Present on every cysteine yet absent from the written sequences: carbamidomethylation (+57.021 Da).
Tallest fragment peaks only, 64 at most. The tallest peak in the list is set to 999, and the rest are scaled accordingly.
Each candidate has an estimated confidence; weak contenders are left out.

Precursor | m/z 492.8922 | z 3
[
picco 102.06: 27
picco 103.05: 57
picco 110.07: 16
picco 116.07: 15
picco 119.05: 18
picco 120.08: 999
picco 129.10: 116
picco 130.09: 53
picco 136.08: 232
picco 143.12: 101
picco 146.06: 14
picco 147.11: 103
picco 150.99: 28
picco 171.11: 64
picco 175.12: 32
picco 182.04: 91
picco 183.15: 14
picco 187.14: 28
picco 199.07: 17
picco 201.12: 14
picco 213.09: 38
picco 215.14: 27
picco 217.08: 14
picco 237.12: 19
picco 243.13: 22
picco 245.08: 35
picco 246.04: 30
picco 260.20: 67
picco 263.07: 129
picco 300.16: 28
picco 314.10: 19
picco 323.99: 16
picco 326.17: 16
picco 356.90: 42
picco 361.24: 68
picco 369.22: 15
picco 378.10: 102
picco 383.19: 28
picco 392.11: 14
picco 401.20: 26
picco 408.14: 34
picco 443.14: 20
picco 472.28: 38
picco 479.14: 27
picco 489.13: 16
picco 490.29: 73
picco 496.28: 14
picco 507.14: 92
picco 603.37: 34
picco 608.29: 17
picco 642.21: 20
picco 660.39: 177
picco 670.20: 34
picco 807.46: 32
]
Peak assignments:
ion	m/z
y1 +K	147.11
y2 +L	260.20
y3 +T	361.24
y4 +E	490.29
y5 +L	603.37
y6 +G	660.39
y7 +F	807.46
b2 +DM(ox)	263.07
b3 +D	378.10
b4 +E	507.14
b5 +Y	670.20
y1-18	129.10
y1-17	130.09
y4-18	472.28
b2-64	199.07
b3-64	314.10
b4-64	443.14
b4-18	489.13
a4	479.14
a5	642.21
internal GL-28	143.12
internal GL	171.11
internal TL-28	187.14
internal TL	215.14
internal DE-28	217.08
internal LE	243.13
internal DE	245.08
internal GLE	300.16
internal M(ox)DE	392.11
internal GLET	401.20
internal DEY	408.14
imm. E	102.06
imm. F	120.08
imm. Y	136.08
Call: DM(ox)DEYFGLETLK
Conf.: 99%
Mods: oxidation on M2; Theoretical neutral mass: 1475.6490 Da; Precursor mass error: +3.9 ppm; Cleavages seen: 10 of 11; From protein: Small ribosomal subunit protein uS9 (rpsI, C7G8L2); Organism: Roseburia intestinalis; Residues the ladder does not order: D1-M2

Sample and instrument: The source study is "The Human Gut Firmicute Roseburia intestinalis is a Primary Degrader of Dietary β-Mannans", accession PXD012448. The sample derives from Roseburia intestinalis L1-82. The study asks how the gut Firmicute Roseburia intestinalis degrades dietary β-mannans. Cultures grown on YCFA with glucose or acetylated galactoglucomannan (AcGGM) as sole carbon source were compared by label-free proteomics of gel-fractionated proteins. Experimental condition: strain: L1-82; genome: PRJNA30005; medium: YCFA with 0.5% acetylated galactoglucomannan; time: mid-exponential phase. Enzyme used for proteolysis: trypsin. These are HCD spectra acquired on Q Exactive.